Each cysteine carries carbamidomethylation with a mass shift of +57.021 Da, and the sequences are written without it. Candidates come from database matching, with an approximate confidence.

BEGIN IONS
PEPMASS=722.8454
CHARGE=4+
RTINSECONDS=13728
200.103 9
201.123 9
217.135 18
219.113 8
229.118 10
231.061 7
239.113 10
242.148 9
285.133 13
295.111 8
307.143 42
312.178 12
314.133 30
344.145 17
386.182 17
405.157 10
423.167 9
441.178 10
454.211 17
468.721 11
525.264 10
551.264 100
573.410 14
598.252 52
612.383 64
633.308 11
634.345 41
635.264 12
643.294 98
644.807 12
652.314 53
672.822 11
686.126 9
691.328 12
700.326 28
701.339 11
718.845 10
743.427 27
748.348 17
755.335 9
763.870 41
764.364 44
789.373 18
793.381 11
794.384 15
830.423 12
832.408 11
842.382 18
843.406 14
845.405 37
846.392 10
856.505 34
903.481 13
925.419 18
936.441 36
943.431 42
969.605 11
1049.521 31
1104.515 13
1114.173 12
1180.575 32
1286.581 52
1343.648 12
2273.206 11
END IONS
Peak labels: 200.103 b(2)+ | 201.123 int(LD-CO) | 229.118 int(LD) | 231.061 int(DD) | 239.113 b(3)-H2O+ | 242.148 int(LQ) | 285.133 int(FH) | 295.111 int(YM) | 307.143 y(2)+ | 344.145 int(LDD) | 386.182 y(6)-H2O++ | 405.157 int(PFC) | 423.167 int(QYM) | 441.178 b(5)-H2O+ | 454.211 y(3)+ | 468.721 y(7)++ | 525.264 y(8)++ | 551.264 y(4)+ | 598.252 b(6)-NH3+ | 643.294 b(12)-H2O++ | 652.314 y(5)+ | 672.822 y(22)++++ | 700.326 b(13)-NH3++ | 763.870 b(14)-H2O++ | 764.364 b(14)-NH3++ | 789.373 y(6)+ | 842.382 b(8)-NH3+ | 845.405 b(15)-H2O++ | 936.441 y(7)+ | 943.431 b(9)-NH3+ | 1049.521 y(8)+ | 1180.575 y(9)+
Putative peptide: QAGSDRPFTLDDLQYMIFHTPFCK isolated at M+1
Estimated confidence: moderate, 80%
Other candidates: QAGSDRPFTLDDLQ[Deamidated]YMIFHTPFCK - very low, 10%
Protein match: Hydroxymethylglutaryl-CoA synthase, mitochondrial (HMGCS2, P54868)
Organism: Homo sapiens

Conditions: Sample source (organism): Homo sapiens. Sample details: material: colon mucosa biopsy; clinical group: rheumatoid arthritis, gastrointestinal healthy; method: label-free LC-MS/MS, Q Exactive Plus, positive DDA. Cleavage enzyme: trypsin. Dissociation method: HCD.